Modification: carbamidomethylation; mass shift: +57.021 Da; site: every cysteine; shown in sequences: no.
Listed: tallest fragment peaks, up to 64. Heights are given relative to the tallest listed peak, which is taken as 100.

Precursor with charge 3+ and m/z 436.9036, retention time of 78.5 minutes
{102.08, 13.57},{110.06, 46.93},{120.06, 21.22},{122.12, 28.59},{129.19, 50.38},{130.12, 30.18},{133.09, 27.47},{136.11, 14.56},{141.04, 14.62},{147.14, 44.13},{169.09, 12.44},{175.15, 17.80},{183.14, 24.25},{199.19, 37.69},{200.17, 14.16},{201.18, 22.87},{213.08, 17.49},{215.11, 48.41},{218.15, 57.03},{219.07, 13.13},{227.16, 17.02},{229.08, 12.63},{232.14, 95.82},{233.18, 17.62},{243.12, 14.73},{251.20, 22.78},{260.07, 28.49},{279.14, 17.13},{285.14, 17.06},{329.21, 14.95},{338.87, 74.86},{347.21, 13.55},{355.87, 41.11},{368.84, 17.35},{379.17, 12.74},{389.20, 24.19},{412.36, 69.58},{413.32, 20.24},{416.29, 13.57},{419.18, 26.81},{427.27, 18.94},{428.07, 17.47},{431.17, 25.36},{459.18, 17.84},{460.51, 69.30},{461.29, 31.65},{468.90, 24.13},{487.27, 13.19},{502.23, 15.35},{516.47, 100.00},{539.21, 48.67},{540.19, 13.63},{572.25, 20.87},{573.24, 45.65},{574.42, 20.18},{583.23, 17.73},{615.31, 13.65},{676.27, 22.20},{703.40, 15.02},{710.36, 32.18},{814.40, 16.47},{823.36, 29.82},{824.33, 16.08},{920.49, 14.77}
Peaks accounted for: 147.14 [y1+ +K]; 218.15 [y2+ +A]; 347.21 [y3+ +E]; 573.24 [y5+ +IL]; 710.36 [y6+ +H]; 355.87 [y6++]; 823.36 [y7+ +L]; 412.36 [y7++]; 920.49 [y8+ +P]; 260.07 [b2+ +CV]; 389.20 [b3+ +E]; 368.84 [b6++ +PLH]; 129.19 [y1-H2O+]; 329.21 [y3-H2O+]; 133.09 [a1+]; 232.14 [a2+]; 460.51 [y4+ or y8++]; 431.17 [precursor-H2O+++]; 110.06 [imm. H]; 574.42 [y5+ isotope]; 824.33 [y7+ isotope]
Peptide: CVEPLHILEAK 0.99
Modifications: only the fixed ones | Mass error: -1.4 ppm | Matched intensity: 44% | Bond coverage: 8 of 10 | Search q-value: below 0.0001 | Source protein: Potassium channel tetramerisation domain containing 14 (Kctd14, A0A0U1RNG7) | Measured neutral mass: 1307.689 Da | Stretches of unproven order: C1-V2

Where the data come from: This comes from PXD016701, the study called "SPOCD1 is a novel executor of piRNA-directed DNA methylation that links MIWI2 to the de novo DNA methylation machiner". The analysed material came from Mus musculus. The proteins had been digested by trypsin. Data were collected with HCD fragmentation on Orbitrap Fusion Lumos. Fragment m/z values are accurate only to about 0.5.